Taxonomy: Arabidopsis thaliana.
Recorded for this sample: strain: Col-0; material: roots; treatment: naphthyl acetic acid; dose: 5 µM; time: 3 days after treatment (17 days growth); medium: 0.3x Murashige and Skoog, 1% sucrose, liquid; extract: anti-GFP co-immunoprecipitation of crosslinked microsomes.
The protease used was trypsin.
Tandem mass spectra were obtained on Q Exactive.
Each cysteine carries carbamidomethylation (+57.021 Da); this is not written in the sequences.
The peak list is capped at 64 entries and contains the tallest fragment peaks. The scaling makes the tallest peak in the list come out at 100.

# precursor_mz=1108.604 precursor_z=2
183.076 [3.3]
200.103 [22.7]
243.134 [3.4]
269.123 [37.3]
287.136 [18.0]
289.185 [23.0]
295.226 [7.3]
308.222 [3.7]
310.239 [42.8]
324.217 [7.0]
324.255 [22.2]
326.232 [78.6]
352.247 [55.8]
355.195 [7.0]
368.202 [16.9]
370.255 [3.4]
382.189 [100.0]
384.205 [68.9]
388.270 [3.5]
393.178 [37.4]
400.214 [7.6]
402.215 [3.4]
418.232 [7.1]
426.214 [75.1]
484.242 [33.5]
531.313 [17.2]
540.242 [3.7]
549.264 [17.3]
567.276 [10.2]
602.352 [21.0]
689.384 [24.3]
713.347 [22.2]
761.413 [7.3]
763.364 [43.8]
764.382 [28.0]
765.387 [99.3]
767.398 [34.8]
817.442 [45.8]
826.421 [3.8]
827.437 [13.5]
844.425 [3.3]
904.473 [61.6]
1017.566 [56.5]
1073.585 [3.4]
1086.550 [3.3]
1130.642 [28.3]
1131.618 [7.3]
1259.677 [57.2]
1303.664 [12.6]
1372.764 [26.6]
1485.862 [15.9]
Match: QASITTELIEIISGASALEAAK (prob. 99%)
Mods: none
Formula: C96H166N24O35
Matched intensity: 40%
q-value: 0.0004
Observed mass: 2215.193 Da
Order not fixed by the main ion series: Q1-A2, T5-E7, G14-A15, A20-K22
What each peak is: 289.185 y3, 418.232 y4, 531.313 y5, 602.352 y6, 689.384 y7, 817.442 y9, 904.473 y10, 1017.566 y11, 1130.642 y12, 1259.677 y13, 1372.764 y14, 1485.862 y15, 200.103 b2, 287.136 b3, 400.214 b4, 844.425 b8, 1086.550 b10, 183.076 b2-NH3, 269.123 b3-H2O, 484.242 b5-NH3, 713.347 b7-H2O, 826.421 b8-H2O